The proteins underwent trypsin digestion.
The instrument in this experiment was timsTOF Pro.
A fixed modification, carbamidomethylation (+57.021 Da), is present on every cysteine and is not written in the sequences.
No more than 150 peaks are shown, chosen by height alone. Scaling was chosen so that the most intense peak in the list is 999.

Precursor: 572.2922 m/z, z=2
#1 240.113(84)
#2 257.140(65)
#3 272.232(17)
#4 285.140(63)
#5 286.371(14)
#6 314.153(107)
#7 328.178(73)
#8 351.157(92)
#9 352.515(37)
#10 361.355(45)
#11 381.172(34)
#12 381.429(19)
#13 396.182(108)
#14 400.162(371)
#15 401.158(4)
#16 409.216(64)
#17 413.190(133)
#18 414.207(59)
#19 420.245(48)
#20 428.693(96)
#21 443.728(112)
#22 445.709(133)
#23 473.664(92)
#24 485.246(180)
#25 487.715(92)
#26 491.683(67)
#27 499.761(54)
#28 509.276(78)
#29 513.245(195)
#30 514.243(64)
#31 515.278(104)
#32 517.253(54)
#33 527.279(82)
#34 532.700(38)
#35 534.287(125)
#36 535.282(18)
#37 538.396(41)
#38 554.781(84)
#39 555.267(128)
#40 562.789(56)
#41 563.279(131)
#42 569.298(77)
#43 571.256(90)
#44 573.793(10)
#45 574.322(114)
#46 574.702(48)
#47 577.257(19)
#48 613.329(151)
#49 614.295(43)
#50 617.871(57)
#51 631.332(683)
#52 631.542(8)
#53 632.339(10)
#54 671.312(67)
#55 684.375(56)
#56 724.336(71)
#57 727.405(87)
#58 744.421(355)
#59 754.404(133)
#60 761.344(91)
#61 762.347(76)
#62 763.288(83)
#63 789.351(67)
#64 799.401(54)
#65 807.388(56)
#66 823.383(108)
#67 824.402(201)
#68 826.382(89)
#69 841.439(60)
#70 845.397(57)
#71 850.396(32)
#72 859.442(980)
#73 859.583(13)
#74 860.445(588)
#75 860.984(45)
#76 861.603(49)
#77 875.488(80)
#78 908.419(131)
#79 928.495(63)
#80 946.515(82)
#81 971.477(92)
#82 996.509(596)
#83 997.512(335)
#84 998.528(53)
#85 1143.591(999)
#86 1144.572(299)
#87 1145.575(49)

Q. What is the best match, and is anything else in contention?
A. FHDIPNTTAK
Match probability: 99%

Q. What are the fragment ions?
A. a2 257.140; b2 285.140; b3 400.162; b7²⁺ 413.190; y4 420.245; a4 485.246; b4 513.245; y5-NH3 517.253; y5 534.287; parent-H2O²⁺ 563.279; y6-H2O 613.329; y6 631.332; y6+i 632.339; b6 724.336; y7-NH3 727.405; y7 744.421; b7-H2O 807.388; y8-H2O 841.439; y8 859.442; y8+i 860.445; b8-H2O 908.419; y9 996.509; y9+i 997.512